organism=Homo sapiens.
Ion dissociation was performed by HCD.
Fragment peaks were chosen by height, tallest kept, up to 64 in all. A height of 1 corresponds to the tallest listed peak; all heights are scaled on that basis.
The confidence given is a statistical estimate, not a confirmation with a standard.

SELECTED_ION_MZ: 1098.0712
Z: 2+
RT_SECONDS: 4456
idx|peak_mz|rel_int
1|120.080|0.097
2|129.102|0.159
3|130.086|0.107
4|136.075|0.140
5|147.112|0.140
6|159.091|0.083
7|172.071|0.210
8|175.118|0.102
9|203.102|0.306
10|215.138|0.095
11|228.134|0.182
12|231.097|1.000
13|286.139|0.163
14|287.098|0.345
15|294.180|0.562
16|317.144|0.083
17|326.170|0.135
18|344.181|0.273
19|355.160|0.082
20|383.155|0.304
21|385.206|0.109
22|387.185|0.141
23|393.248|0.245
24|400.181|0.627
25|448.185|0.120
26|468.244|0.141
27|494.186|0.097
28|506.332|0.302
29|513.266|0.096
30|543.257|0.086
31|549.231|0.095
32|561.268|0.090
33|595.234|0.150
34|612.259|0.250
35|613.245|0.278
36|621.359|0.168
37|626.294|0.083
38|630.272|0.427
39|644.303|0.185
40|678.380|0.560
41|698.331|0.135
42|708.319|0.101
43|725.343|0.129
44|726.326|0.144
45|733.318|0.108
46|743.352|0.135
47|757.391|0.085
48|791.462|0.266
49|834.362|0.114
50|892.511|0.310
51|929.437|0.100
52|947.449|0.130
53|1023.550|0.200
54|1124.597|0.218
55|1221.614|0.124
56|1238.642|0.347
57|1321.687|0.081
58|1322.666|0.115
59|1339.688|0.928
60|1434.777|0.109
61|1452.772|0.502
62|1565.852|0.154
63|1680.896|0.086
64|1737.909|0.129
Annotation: 147.11 -> y1 +K | 294.18 -> y2 +F | 393.25 -> y3 +V | 506.33 -> y4 +I | 621.36 -> y5 +D | 678.38 -> y6 +G | 791.46 -> y7 +L | 892.51 -> y8 +T | 1023.55 -> y9 +M | 1124.60 -> y10 +T | 1238.64 -> y11 +N | 1339.69 -> y12 +T | 1452.77 -> y13 +I | 1565.85 -> y14 +I | 1680.90 -> y15 +D | 1737.91 -> y16 +G | 231.10 -> b2 +TE | 344.18 -> b3 +L | 630.27 -> b6 +NGD | 743.35 -> b7 +I | 129.10 -> y1-H2O | 130.09 -> y1-NH3 | 1221.61 -> y11-NH3 | 1321.69 -> y12-H2O | 1322.67 -> y12-NH3 | 326.17 -> b3-H2O | 612.26 -> b6-H2O | 613.25 -> b6-NH3 | 725.34 -> b7-H2O | 726.33 -> b7-NH3 | 203.10 -> a2 | 172.07 -> internal NG | 215.14 -> internal IT | 228.13 -> internal LN | 286.14 -> internal GDI | 287.10 -> internal NGD | 317.14 -> internal TNT | 385.21 -> internal GDIV | 387.19 -> internal TLGD | 400.18 -> internal LNGD | 448.19 -> internal TNTM | 120.08 -> Imm-F
Candidates: {"TELNGDIITNTMTLGDIVFK": "99%"}
Modifications: none
Formula: C96H159N23O33S
Calculated mass: 2194.1191 Da
Source protein: Fatty acid-binding protein, liver (FABP1, P07148)
Protein positions: 102-121